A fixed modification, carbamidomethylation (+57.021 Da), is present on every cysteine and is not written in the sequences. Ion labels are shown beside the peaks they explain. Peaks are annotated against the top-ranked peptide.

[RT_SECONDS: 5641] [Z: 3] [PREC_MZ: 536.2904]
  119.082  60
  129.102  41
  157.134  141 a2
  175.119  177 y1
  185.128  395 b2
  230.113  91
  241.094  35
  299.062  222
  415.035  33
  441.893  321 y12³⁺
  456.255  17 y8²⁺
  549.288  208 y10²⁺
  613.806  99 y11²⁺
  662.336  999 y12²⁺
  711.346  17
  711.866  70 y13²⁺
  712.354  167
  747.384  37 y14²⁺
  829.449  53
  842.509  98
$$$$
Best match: LAVPEGEGLRPTPDR (confidence 99%)
PTMs: none | Elemental formula: C69H115N21O23 | Explained intensity: 75% | Source protein: Ribosomal RNA small subunit methyltransferase D (PP_5114, Q88CR6) | Position in protein: 33-47

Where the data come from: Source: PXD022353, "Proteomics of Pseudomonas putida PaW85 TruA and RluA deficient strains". The sample is from Pseudomonas putida KT2440. Experimental condition: strain: PaW85 (KT2440 isogenic); material: whole cells; genotype: truA deletion; medium: M9 glucose + casamino acids; time: mid-log phase. The digest was prepared with trypsin. MS used: LTQ Orbitrap XL.